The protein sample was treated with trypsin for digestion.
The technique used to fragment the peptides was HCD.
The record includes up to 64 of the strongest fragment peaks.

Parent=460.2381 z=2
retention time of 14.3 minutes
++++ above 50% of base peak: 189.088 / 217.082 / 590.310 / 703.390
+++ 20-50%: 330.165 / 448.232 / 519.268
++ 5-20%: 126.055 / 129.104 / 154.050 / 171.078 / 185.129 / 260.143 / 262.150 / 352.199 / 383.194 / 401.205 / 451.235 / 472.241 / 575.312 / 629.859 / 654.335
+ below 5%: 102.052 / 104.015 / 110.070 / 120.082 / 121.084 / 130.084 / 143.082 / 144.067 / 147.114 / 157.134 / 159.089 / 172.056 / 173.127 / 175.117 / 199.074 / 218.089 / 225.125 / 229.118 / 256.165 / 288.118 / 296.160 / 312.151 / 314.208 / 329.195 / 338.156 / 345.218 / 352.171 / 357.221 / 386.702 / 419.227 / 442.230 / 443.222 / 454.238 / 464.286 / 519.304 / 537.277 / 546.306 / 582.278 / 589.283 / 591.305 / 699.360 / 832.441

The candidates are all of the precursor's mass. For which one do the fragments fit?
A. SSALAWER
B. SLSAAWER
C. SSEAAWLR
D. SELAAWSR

The answer is SELAAWSR, option D.

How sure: near certain
Matched peaks: int AA = 143.082, int LA-CO = 157.134, immonium W = 159.089, y1 = 175.117, int LA = 185.129, a2 = 189.088, b2-H2O = 199.074, b2 = 217.082, int LAA = 256.165, y2 = 262.150, b3-H2O = 312.151, b3 = 330.165, y6 2+ = 352.199, b4-H2O = 383.194, b4 = 401.205, y3 = 448.232, precursor-H2O 2+ = 451.235, b5-H2O = 454.238, b5 = 472.241, y4 = 519.268, y5 = 590.310, y6 = 703.390, y7 = 832.441